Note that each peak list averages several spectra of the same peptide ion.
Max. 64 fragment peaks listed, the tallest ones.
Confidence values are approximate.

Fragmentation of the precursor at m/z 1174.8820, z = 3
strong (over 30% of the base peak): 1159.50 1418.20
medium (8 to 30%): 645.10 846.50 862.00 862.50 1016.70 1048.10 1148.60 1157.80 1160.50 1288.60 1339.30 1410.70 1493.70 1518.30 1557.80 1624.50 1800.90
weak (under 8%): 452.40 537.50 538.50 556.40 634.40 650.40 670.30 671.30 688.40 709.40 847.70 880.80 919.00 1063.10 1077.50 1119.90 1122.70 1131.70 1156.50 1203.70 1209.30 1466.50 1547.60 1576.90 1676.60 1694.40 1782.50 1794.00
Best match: EGSLTSIPIDDVSNSGDITM(ox)GEEPSEPVINFEK (fairly confident, 90%)
Modifications: oxidation on M20
Calculated mass: 3521.6243 Da
Order not shown by the fragments: E1-T5, S6-I7, P8-V12, S13-N14, S15-I18, T19-G21, P24-E26, P27-V28, N30-F31, E32-K33
Fragment annotation: 645.10 -> y11(2+); 650.40 -> y5; 670.30 -> b7-H2O; 688.40 -> b7; 709.40 -> y12(2+); 846.50 -> y7; 862.00 -> y15(2+); 1048.10 -> y19(2+); 1148.60 -> y21(2+); 1159.50 -> y10; 1160.50 -> y10 isotope; 1288.60 -> y11; 1339.30 -> b26(2+); 1410.70 -> b14-H2O; 1418.20 -> y26(2+); 1493.70 -> b29(2+); 1518.30 -> y28(2+); 1624.50 -> b31(2+); 1800.90 -> b18

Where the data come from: Taxon: Schizosaccharomyces pombe. Fragmentation technique: CID. MS2 resolution: low (0.5 m/z tolerance).